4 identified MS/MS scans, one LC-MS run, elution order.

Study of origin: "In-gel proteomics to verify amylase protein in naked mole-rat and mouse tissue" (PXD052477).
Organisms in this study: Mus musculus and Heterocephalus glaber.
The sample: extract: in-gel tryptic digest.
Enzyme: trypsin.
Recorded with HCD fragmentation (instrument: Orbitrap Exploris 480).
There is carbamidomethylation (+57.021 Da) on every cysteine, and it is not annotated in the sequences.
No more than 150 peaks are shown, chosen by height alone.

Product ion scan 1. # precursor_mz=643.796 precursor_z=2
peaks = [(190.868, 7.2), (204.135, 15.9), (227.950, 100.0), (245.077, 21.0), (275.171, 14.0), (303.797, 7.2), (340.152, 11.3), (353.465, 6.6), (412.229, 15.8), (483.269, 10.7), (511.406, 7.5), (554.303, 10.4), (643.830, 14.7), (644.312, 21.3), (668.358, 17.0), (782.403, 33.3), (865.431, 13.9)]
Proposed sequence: EDLM[+15.9949]NNAAHAGK
Probability: 99%
Explained intensity: 50%
Order not shown by the fragments: E1-D2, L3-M4, G11-K12
Peak identities: 204.135 y2, 275.171 y3, 412.229 y4, 483.269 y5, 554.303 y6, 668.358 y7, 782.403 y8, 245.077 b2, 865.431 y9-CH4SO, 340.152 b3-H2O

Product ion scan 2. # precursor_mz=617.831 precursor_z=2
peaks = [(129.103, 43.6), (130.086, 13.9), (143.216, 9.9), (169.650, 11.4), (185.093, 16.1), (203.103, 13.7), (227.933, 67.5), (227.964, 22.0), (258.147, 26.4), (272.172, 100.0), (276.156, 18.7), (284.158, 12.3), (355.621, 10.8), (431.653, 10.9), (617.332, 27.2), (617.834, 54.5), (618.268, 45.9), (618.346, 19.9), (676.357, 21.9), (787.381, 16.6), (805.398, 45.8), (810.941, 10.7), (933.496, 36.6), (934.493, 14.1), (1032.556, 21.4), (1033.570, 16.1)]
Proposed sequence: TTVKESAIEEK
Probability: 99%
Explained intensity: 50%
From protein: Dynactin subunit 2 (DCTN2, G5BED0)
Taxon: Heterocephalus glaber
Order not shown by the fragments: S6-E9, E10-K11
Peak identities: 276.156 y2, 676.357 y6, 805.398 y7, 933.496 y8, 1032.556 y9, 203.103 b2, 129.103 y1-H2O, 130.086 y1-NH3, 258.147 y2-H2O, 787.381 y7-H2O, 185.093 b2-H2O, 284.158 b3-H2O, 617.834 precursor^2, 934.493 y8 iso1

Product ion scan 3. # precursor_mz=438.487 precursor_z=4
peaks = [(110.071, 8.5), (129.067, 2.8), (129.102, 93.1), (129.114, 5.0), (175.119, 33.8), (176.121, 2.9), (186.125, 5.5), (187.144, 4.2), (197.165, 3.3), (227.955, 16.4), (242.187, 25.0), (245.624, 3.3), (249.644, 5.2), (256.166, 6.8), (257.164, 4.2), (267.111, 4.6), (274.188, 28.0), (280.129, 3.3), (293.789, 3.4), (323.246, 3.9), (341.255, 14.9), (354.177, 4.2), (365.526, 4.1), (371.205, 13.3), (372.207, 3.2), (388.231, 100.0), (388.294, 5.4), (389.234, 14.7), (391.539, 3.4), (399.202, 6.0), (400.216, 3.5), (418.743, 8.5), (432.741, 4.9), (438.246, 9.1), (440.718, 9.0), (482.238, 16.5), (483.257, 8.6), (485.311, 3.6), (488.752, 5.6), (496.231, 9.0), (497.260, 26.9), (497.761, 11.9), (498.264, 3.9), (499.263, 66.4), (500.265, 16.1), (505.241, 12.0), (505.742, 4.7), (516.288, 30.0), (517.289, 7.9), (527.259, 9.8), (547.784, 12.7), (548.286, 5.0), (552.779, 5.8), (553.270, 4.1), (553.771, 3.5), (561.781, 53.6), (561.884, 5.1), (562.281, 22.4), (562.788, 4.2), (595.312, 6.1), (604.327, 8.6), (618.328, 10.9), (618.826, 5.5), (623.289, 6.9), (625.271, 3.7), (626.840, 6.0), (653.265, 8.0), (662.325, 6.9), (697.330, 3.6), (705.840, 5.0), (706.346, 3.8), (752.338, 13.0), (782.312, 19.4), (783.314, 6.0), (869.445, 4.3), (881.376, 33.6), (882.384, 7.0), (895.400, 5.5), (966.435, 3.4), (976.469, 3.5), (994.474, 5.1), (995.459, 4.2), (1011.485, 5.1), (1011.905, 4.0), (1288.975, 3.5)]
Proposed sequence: LKVSGNQHEELQNVR
Probability: 98%
Explained intensity: 57%
Order not shown by the fragments: L1-K2, N6-H8
Peak identities: 175.119 y1, 274.188 y2, 388.231 y3, 516.288 y4, 662.325 y11^2, 705.840 y12^2, 242.187 b2, 341.255 b3, 485.311 b5, 432.741 b8^2, 497.260 b9^2, 561.781 b10^2, 618.328 b11^2, 257.164 y2-NH3, 371.205 y3-NH3, 499.263 y4-NH3, 869.445 y7-H2O, 697.330 y12-NH3^2, 323.246 b3-H2O, 488.752 b9-NH3^2, 552.779 b10-H2O^2, 553.270 b10-NH3^2, 267.111 int. HE, 110.071 imm(H), 129.114 imm(R), 176.121 y1 iso1, 372.207 y3-NH3 iso1, 389.234 y3 iso1, 497.761 b9^2 iso1, 498.264 b9^2 iso2, 500.265 y4-NH3 iso1, 517.289 y4 iso1, 553.771 b10-NH3^2 iso1, 562.281 b10^2 iso1, 562.788 b10^2 iso2, 618.826 b11^2 iso1, 706.346 y12^2 iso1

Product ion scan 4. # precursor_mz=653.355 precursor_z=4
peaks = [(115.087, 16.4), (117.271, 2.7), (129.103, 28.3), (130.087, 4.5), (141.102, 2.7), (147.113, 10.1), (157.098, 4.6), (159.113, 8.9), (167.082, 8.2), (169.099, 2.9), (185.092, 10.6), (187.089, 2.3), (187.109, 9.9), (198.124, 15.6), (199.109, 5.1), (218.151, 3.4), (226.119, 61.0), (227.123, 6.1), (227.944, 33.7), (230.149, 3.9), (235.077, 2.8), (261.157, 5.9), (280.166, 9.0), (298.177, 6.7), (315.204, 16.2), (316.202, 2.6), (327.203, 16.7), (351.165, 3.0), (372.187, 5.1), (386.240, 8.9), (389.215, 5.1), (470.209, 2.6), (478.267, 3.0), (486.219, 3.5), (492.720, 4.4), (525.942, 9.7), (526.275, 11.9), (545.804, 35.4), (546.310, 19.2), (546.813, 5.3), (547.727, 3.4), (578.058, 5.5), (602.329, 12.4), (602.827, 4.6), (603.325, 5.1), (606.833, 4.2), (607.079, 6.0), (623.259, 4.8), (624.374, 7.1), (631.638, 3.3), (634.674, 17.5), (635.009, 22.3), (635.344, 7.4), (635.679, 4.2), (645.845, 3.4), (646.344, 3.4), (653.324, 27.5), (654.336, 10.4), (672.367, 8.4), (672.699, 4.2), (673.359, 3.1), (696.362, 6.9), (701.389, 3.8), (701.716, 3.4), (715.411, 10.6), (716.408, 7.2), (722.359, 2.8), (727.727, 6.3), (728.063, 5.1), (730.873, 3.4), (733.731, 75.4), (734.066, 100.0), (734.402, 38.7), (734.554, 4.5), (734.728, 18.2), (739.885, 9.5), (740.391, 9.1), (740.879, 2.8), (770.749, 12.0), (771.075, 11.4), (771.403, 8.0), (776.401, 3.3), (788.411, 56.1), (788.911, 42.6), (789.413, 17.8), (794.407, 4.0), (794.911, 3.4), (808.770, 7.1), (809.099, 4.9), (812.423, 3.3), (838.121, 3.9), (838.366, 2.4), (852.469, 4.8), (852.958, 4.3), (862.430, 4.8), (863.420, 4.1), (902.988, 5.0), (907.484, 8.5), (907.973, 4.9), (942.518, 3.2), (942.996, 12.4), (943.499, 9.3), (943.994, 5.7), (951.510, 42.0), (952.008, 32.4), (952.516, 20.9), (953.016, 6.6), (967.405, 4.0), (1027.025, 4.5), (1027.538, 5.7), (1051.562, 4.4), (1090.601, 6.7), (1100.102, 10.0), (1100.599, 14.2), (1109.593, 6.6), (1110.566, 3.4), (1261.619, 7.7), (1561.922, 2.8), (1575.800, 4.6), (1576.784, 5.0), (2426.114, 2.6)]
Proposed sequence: VSPQPSLPTKPSTAEPRPPAGEAPAK
Probability: 99%
Explained intensity: 74%
Order not shown by the fragments: V1-S2, P3-Q4, A14-E15, P16-E22
Peak identities: 147.113 y1, 218.151 y2, 315.204 y3, 386.240 y4, 1090.601 y11, 545.804 y11^2, 645.845 y13^2, 696.362 y14^2, 739.885 y15^2, 1575.800 y16, 788.411 y16^2, 525.942 y16^3, 852.469 y17^2, 902.988 y18^2, 602.329 y18^3, 951.510 y19^2, 634.674 y19^3, 672.367 y20^3, 1051.562 y21^2, 701.389 y21^3, 1100.102 y22^2, 733.731 y22^3, 808.770 y24^3, 606.833 y24^4, 187.109 b2, 907.484 b9, 129.103 y1-H2O, 130.087 y1-NH3, 298.177 y3-NH3, 730.873 y15-H2O^2, 942.518 y19-H2O^2, 942.996 y19-NH3^2, 169.099 b2-H2O, 159.113 a2, 157.098 int. SP-CO, 167.082 int. SP-H2O, 185.092 int. SP, 198.124 int. PQ-CO, 199.109 int. PT, 226.119 int. PQ, 230.149 int. TK, 327.203 int. PTK, 486.219 int. PSTAE, 624.374 int. PSLPTK, 227.123 int. PQ iso1, 526.275 y16^3 iso1, 546.310 y11^2 iso1, 546.813 y11^2 iso2, 607.079 y24^4 iso1, 635.009 y19^3 iso1, 635.344 y19^3 iso2, 635.679 y19^3 iso3, 646.344 y13^2 iso1, 672.699 y20^3 iso1, 734.066 y22^3 iso1, 734.402 y22^3 iso2, 740.391 y15^2 iso1, 788.911 y16^2 iso1, 789.413 y16^2 iso2, 809.099 y24^3 iso1, 943.499 y19-NH3^2 iso1, 943.994 y19-NH3^2 iso2, 952.008 y19^2 iso1, 952.516 y19^2 iso2, 953.016 y19^2 iso3, 1100.599 y22^2 iso1